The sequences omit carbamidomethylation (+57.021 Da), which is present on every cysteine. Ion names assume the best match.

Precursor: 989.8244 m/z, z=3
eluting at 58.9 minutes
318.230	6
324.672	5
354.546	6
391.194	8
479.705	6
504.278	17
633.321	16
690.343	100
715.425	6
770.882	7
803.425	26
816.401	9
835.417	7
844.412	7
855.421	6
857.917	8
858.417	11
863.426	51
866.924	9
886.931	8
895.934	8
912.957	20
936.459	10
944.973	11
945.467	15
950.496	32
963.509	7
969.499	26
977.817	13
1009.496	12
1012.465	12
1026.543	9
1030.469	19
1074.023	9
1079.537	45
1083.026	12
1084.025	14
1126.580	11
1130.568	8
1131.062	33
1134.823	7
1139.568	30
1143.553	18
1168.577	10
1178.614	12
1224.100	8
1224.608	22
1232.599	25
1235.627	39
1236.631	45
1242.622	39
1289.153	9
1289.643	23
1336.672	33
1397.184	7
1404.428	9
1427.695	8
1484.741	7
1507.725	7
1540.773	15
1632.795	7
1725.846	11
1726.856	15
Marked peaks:
| m/z | ion |
|---|---|
| 391.194 | y3 |
| 504.278 | y4 |
| 633.321 | y5 |
| 690.343 | y6 |
| 803.425 | y7 |
| 950.496 | y8 |
| 1079.537 | y9 |
| 1178.614 | y10 |
| 1235.627 | y11 |
| 1336.672 | y12 |
| 1540.773 | y14 |
| 770.882 | y14(2+) |
| 1725.846 | y17 |
| 863.426 | y17(2+) |
| 912.957 | y18(2+) |
| 969.499 | y19(2+) |
| 1030.469 | b9 |
| 1143.553 | b10 |
| 1242.622 | b11 |
| 1427.695 | b14 |
| 816.401 | b16(2+) |
| 866.924 | b17(2+) |
| 944.973 | b19(2+) |
| 1009.496 | b20(2+) |
| 1083.026 | b21(2+) |
| 1139.568 | b22(2+) |
| 1232.599 | b24(2+) |
| 1397.184 | b27(2+) |
| 1289.643 | y25-NH3(2+) |
| 1012.465 | b9-H2O |
| 1224.608 | b11-H2O |
| 857.917 | b17-H2O(2+) |
| 858.417 | b17-NH3(2+) |
| 936.459 | b19-NH3(2+) |
| 1074.023 | b21-H2O(2+) |
| 1130.568 | b22-H2O(2+) |
| 1131.062 | b22-NH3(2+) |
| 945.467 | b19(2+) iso1 |
| 1236.631 | y11 iso1 |
| 1726.856 | y17 iso1 |
Sequence: EKDDNDLSILVGGAGFTGVEFLGELTDR (prob. 99%)
Modifications: none; Elemental formula: C129H203N33O47; Calculated monoisotopic mass: 2966.4509 Da; Precursor mass error: +0.2 ppm; Bonds covered: 15 of 27; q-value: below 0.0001; Source protein: Type II NADH:quinone oxidoreductase (SAV0941, Q99VE0); Location: 153-180; Protein's organism: Staphylococcus aureus; Precursor neutral mass: 2966.451 Da

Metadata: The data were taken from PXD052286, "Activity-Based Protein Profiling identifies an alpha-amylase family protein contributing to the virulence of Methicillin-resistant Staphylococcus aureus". The sample was sourced from Staphylococcus aureus. Experimental condition: strain: USA300 JE2; material: cells; medium: tryptic soy agar with 100 mM MgCl2; time: 24 h growth; extract: streptavidin enrichment of probe-labelled proteins. Cleaved with trypsin. Setup: LTQ Orbitrap, CID.